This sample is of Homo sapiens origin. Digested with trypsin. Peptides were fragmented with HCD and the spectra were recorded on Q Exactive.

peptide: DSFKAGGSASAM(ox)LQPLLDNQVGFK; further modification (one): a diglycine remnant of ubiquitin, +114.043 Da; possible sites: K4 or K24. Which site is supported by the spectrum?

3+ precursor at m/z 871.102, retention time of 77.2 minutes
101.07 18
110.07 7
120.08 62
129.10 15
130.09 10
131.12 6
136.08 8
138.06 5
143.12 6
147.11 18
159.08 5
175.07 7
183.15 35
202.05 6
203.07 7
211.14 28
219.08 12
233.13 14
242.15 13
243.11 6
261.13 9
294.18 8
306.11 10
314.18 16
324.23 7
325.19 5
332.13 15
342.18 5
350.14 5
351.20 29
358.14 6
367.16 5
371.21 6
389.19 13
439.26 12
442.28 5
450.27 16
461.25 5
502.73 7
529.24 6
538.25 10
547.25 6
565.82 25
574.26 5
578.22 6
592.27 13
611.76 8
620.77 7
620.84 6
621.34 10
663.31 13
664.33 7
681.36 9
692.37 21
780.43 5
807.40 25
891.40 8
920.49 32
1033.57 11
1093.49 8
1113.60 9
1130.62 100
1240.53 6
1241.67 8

The peptide is DSFK(gg)AGGSASAM(ox)LQPLLDNQVGFK, with the modification on K4. The signal assigned to y3 at 351.20, y8 at 920.49 and y10 at 1130.62 is compatible with K4 and not with K24.

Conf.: very high, 99%
Peak annotations: Imm-Q (101.07); Imm-F (120.08); y1-H2O (129.10); y1-NH3 (130.09); y1 (147.11); int(SA) (159.08); a2 (175.07); int(PL-CO) (183.15); b2 (203.07); int(PL) (211.14); int(AM(ox)) (219.08); int(M(ox)L-CO) (233.13); int(LQ) (242.15); int(NQ) (243.11); int(M(ox)L) (261.13); y2 (294.18); int(SAM(ox)) (306.11); int(K(gg)A) (314.18); int(PLL) (324.23); b3-H2O (332.13); int(NQV) (342.18); b3 (350.14); y3 (351.20); int(DNQ) (358.14); int(K(gg)AG) (371.21); b7^2+ (389.19); int(PLLD) (439.26); y4 (450.27); int(FK(gg)A) (461.25); b10-H2O^2+ (502.73); b11-H2O^2+ (538.25); b11^2+ (547.25); y10^2+ (565.82); b4-H2O (574.26); b4 (592.27); b12-H2O^2+ (611.76); b12^2+ (620.77); y11-H2O^2+ (620.84); y11-H2O^2+ 13C (621.34); b5 (663.31); int(PLLDNQ) (681.36); y6 (692.37); y7 (807.40); y8 (920.49); y9 (1033.57); b11 (1093.49); y10-NH3 (1113.60); y10 (1130.62); b12 (1240.53)